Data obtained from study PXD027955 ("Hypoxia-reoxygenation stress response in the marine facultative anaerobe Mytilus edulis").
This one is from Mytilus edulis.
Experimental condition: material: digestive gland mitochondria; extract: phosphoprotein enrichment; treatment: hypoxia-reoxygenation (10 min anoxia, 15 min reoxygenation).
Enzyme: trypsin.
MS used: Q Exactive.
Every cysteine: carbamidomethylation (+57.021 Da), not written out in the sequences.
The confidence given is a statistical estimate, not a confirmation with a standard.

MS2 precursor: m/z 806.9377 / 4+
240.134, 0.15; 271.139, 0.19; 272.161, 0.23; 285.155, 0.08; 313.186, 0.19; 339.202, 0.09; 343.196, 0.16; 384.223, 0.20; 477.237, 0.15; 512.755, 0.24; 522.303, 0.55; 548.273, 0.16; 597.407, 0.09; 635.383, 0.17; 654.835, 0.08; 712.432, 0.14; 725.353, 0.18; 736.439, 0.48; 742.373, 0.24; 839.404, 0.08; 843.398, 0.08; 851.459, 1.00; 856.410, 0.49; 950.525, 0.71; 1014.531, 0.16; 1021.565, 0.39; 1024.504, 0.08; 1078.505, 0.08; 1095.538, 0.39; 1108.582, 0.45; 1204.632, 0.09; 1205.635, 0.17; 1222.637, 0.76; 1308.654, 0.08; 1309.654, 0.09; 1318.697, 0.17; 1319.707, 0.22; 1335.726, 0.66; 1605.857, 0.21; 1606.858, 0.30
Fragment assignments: 522.303 -> y4 | 635.383 -> y5 +I | 736.439 -> y6 +T | 851.459 -> y7 +D | 950.525 -> y8 +V | 1021.565 -> y9 +A | 1108.582 -> y10 +S | 1222.637 -> y11 +N | 1335.726 -> y12 +L | 1605.857 -> y15 +GNV | 272.161 -> b3 +SAL | 343.196 -> b4 +A | 742.373 -> b8 | 856.410 -> b9 +N | 1024.504 -> b11 +PA | 1095.538 -> b12 +A | 1308.654 -> b15 +VGG | 1204.632 -> y11-H2O | 1318.697 -> y12-NH3 | 725.353 -> b8-NH3 | 1078.505 -> b12-NH3 | 240.134 -> internal PAA | 271.139 -> internal GNV | 285.155 -> internal IGN | 313.186 -> internal VGGV | 339.202 -> internal PAAV | 384.223 -> internal VIGN | 1309.654 -> b15 isotope | 1319.707 -> y12-NH3 isotope | 1606.858 -> y15 isotope
Match: SALAEGNVNPAAVGGVVIGNVLNSAVDTIYIAR (prob. 99%)
Elemental formula: C141H234N40O46; Error: +0.5 ppm; From protein: ACAA2 (MEDL_11755, A0A8S3QVF9); Position in protein: 56-88; Taxon: Mytilus edulis; Neutral mass: 3223.722 Da